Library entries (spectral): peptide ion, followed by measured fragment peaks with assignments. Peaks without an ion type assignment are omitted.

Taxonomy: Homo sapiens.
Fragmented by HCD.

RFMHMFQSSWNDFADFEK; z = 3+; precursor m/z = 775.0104
110.072	12	imm H
120.082	48	imm F
129.103	10	y1-H2O
130.087	8	y1-NH3
147.114	10	y1
159.093	17	imm W
258.147	9	y2-H2O
286.644	22	b4++
352.164	23	b5++
407.225	12	a3
423.227	23	y3
425.698	9	b6++
435.220	26	b3
489.729	20	b7++
524.240	8	b8-H2O++
538.255	14	y4
544.287	22	a4
572.280	100	b4
609.293	15	y5
675.329	17	a5
703.321	46	b5
756.362	23	y6
822.398	15	a6
850.390	27	b6
871.388	14	y7
978.450	11	b7
985.432	23	y8
1134.498	6	b9-H2O
1171.514	8	y9
Probability correct: 0.99

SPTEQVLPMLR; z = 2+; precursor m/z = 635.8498
157.098	29	a2
175.120	13	y1
185.094	26	b2
199.109	10	int(PT)
268.131	17	b3-H2O
286.142	11	b3
397.175	14	b4-H2O
415.185	19	b4
456.209	10	int(PTEQ)
499.275	10	y4-NH3
516.300	100	y4
543.246	17	b5
592.332	23	y10++
626.843	15	p-H2O++
629.385	72	y5
642.315	11	b6
728.454	59	y6
856.511	73	y7
985.555	53	y8
1086.606	50	y9
Probability correct: 0.99

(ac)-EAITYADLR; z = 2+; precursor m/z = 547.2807
136.076	5	imm Y
144.066	5	a1
157.135	25	int(AI-CO)
158.093	4	y1-NH3
172.061	52	b1
175.120	17	y1
185.130	3	int(AI)
187.144	3	int(IT-CO)
197.130	4	int(IT-H2O)
215.103	4	a2
215.140	8	int(IT)
237.125	9	int(TY-CO)
243.099	51	b2
265.122	3	int(TY)
268.166	10	int(AIT-H2O)
271.177	4	y2-NH3
286.178	7	int(AIT)
288.204	100	y2
328.188	9	a3
356.186	3	b3
403.231	10	y3
439.222	3	b4-H2O
474.270	12	y4
637.335	28	y5
738.381	81	y6
851.459	3	y7
Probability correct: 0.99